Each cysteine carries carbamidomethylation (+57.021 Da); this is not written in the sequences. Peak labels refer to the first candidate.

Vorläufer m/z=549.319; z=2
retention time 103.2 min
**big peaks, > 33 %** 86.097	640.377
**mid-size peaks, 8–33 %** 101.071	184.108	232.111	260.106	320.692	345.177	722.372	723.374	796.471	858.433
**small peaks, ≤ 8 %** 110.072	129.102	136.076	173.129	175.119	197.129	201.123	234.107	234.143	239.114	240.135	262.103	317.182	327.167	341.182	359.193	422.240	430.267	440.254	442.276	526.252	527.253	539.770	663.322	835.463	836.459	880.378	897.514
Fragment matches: 86.097 = immonium L/I, 173.129 = a2, 175.119 = y1, 197.129 = internal-VP, 201.123 = b2, 320.692 = y6^2+, 341.182 = b4-H2O, 345.177 = internal-STGV, 359.193 = b4, 440.254 = b5-H2O, 442.276 = y4, 640.377 = y6, 796.471 = y8, 897.514 = y9
Rank 1: LSTGVPTPGLR (near certain)
Elemental formula: C48H84N14O15
Cleavages seen: 6 of 10
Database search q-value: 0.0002
Residues whose order the peaks leave open: L1-S2, P6-T7, P8-L10

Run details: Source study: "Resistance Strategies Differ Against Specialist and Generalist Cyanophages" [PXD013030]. Experimental condition: organism: Synechococcus; treatment: uninfected. Proteolytic enzyme: trypsin. Acquisition details: instrument Q Exactive, fragmentation HCD.